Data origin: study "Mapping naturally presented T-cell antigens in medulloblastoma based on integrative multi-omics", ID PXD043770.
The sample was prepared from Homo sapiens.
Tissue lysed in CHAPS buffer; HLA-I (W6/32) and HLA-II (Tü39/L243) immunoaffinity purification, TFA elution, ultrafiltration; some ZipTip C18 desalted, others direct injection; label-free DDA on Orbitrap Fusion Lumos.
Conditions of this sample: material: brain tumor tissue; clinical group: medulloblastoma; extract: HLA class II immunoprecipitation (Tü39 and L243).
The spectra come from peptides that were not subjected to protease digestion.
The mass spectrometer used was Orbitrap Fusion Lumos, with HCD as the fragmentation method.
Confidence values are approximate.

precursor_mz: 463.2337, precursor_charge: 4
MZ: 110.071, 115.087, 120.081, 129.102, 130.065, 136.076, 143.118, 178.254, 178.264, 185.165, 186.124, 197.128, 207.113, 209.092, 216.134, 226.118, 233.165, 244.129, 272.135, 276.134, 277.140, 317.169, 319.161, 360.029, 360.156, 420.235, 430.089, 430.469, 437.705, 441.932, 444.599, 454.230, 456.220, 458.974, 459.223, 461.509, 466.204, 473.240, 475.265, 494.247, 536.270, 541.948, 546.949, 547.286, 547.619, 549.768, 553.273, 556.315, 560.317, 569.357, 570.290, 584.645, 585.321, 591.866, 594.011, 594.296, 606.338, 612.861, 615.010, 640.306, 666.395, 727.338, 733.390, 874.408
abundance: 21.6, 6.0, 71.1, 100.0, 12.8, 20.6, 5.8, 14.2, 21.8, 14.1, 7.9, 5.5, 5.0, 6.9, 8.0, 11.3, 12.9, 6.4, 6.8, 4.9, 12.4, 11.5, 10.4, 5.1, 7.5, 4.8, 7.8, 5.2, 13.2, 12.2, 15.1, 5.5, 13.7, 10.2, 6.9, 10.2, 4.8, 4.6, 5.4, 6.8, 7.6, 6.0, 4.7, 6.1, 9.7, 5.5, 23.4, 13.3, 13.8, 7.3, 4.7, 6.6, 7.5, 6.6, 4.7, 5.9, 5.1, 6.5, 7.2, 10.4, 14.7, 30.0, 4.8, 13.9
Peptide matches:
* DKSKEFQLFSSPHGKD	98%
Modified residues: none | Formula: C82H124N22O27 | Calculated mass: 1848.9006 Da | Cleavages seen: 8 of 15 | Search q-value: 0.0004 | Source protein: Serotransferrin (TF, P02787) | Residues: 296-311 | Organism: Homo sapiens | Observed mass: 1848.906 Da | Order taken from the database: D1-K2, S3-Q7, G14-D16
Assigned peaks:
  319.161 y3 +GKD
  456.220 y4 +H
  553.273 y5 +P
  277.140 y5++
  640.306 y6 +S
  727.338 y7 +S
  874.408 y8 +F
  437.705 y8++
  494.247 y9++ +L
  536.270 y14+++
  244.129 b2 +DK
  549.768 y10-NH3++
  226.118 b2-H2O
  570.290 b5-H2O
  216.134 a2
  458.974 precursor-NH3++++
  420.235 int(PHGK)
  110.071 imm(H)
  120.081 imm(F)
  459.223 precursor-NH3++++ isotope